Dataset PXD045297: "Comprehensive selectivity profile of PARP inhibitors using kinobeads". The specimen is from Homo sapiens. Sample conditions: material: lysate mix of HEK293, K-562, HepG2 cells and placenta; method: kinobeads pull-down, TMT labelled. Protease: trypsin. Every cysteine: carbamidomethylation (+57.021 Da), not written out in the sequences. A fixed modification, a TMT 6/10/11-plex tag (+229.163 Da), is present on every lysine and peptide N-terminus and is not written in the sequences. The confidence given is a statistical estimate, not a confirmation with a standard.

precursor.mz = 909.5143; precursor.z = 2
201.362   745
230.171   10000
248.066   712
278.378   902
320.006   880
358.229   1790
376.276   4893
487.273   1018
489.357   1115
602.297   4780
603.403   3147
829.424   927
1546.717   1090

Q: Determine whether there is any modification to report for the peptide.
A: No modifications to list.

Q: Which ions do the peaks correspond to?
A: {"376.276": "y1 +K", "489.357": "y2 +L", "603.403": "y3 +N", "358.229": "b1 +Q", "487.273": "b2 +E", "602.297": "b3 +D", "829.424": "b5 +LN", "230.171": "cleaved tag"}

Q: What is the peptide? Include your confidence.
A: QEDLNCIINLK
P(correct): 0.99

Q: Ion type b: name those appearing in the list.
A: b1, b2, b3 and b5.

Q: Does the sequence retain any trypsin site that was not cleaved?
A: No site was missed.

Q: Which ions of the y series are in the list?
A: y1, y2 and y3.